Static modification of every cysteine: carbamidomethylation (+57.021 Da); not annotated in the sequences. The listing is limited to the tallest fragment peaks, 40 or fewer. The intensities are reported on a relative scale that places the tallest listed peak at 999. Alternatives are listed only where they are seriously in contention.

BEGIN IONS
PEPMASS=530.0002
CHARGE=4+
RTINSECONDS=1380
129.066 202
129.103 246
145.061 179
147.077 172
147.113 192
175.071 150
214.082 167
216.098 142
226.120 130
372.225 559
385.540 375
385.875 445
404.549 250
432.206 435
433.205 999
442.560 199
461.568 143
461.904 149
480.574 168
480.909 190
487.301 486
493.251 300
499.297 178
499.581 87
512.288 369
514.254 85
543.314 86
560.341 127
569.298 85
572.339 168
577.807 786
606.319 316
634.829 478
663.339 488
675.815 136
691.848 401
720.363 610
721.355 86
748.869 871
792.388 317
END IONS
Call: AGSSGSSSGGGGGGPGGRTGPGRGDK
Certainty: very likely, 90%
Modifications: none
Calculated mass: 2115.9642 Da
Error: +3.5 ppm
Explained intensity: 64%
From protein: Protein PRRC2A (PRRC2A, P48634)
Position in protein: 1405-1430
Species: Homo sapiens
Observed mass: 2115.972 Da
Order not shown by the fragments: A1-G2, S4-S7, P15-D25
Peak assignments:
m/z 748.869: y18²⁺
m/z 577.807: y12²⁺
m/z 720.363: y17²⁺
m/z 663.339: y15²⁺
m/z 634.829: y14²⁺
m/z 385.875: y12³⁺ M+1
m/z 691.848: y16²⁺
m/z 385.540: y12³⁺
m/z 792.388: y19²⁺
m/z 606.319: y13²⁺
m/z 404.549: y13³⁺
m/z 129.103: y1-H2O
m/z 129.066: b2
m/z 442.560: y15³⁺
m/z 147.113: y1
m/z 480.909: y17³⁺ M+1
m/z 145.061: int. GS
m/z 147.077: int. SS-CO
m/z 480.574: y17³⁺
m/z 175.071: int. SS
m/z 461.904: y16³⁺ M+1
m/z 461.568: y16³⁺
m/z 216.098: b3
m/z 499.581: y18³⁺
m/z 569.298: y12-NH3²⁺

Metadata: The sample was sourced from Homo sapiens. Proteomes of microdissected cells from formalin-fixed paraffin-embedded human colorectal normal mucosa, adenoma and cancer were compared. The design supports comparison of disease groups across patients, with several runs per patient sample. The sample: material: colorectal tissue, microdissected cells (FFPE); clinical group: cancer. Digested with trypsin. Which fragmentation method? HCD.